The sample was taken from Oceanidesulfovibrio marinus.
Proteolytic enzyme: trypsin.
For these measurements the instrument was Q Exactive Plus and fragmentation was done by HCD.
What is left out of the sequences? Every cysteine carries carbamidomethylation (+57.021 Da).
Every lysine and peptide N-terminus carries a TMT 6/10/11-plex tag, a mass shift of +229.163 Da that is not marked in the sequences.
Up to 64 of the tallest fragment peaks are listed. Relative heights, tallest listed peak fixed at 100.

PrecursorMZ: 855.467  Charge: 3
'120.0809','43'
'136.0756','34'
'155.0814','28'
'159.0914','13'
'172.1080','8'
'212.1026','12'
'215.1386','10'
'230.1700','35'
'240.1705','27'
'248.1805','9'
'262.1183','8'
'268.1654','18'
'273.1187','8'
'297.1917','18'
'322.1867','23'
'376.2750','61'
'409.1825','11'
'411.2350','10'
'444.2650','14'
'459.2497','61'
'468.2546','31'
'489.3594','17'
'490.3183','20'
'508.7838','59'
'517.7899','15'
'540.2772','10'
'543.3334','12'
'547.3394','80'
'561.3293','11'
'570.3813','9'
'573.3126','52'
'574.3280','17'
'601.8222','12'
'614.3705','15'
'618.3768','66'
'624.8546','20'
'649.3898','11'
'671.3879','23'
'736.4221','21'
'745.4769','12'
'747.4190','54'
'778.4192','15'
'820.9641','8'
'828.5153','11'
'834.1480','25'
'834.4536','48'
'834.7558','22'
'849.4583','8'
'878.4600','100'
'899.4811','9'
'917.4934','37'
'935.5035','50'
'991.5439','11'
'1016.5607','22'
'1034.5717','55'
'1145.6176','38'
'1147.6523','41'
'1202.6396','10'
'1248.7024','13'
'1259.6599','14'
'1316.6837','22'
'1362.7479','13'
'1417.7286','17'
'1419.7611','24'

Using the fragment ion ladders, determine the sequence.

The uncharged mass of the precursor at m/z 855.467 (3+) is 2563.379 Da.

We read the y series from the C-terminus, starting from water plus a proton (19.018):
y1 376.2750: +357.2572 = K(+229.16)
y2 490.3183: +114.0433 = N
y3 547.3394: +57.0211 = G
y4 618.3768: +71.0374 = A
y5 747.4190: +129.0422 = E
y6 878.4600: +131.0410 = M
y7 991.5439: +113.0839 = L/I
y9 1145.6176: +154.0737 = a gap that could be G + P
y10 1202.6396: +57.0220 = G
y11 1259.6599: +57.0203 = G
y12 1316.6837: +57.0238 = G
y13 1417.7286: +101.0449 = T
From the end of the y ladder to the whole peptide (MH+): 1146.66 = an unread stretch

b ladder from the N-terminus, baseline proton = 1.007:
b ion 543.3334: +542.3261 = an unread stretch
b ion 614.3705: +71.0371 = A
b ion 671.3879: +57.0174 = G
b ion 834.4536: +163.0657 = Y
b ion 935.5035: +101.0499 = T
b ion 1034.5717: +99.0682 = V
b ion 1147.6523: +113.0806 = L/I
b ion 1248.7024: +101.0501 = T
b ion 1362.7479: +114.0455 = tentatively N, or G + G
b ion 1419.7611: +57.0132 = G

So far the sequence reads [542.3261 Da]AGYTVLTGGG[154.0737 Da]LMEAGNK, with masses in place of the unread parts. Mass does not tell L from I, so L stands for either.

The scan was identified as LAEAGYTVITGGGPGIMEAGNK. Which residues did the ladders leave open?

Gap 542.3261 -> [+229.1629]-LAE (542.327)
Gap 154.0737 -> PG (154.074)
Whole peptide: calculated 2563.372 Da, measured 2563.379.

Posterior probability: 0.99
Ions assigned: {"Imm-Y": 136.08, "int(GP)": 155.08, "int(GGP)": 212.10, "int(IT)": 215.14, "cleaved tag": 230.17, "int(PGI)": 268.17, "int(TGGG)": 273.12, "y(1)+": 376.28, "y(2)+": 490.32, "b(3)+": 543.33, "y(3)+": 547.34, "y(9)++": 573.31, "y(10)++": 601.82, "b(4)+": 614.37, "y(4)+": 618.38, "b(5)+": 671.39, "y(5)+": 747.42, "b(6)+": 834.45, "parent-H2O+++": 849.46, "y(6)+": 878.46, "b(7)-H2O+": 917.49, "b(7)+": 935.50, "y(7)+": 991.54, "b(8)-H2O+": 1016.56, "b(8)+": 1034.57, "y(9)+": 1145.62, "b(9)+": 1147.65, "y(10)+": 1202.64, "b(10)+": 1248.70, "y(11)+": 1259.66, "y(12)+": 1316.68, "b(12)+": 1362.75, "y(13)+": 1417.73, "b(13)+": 1419.76}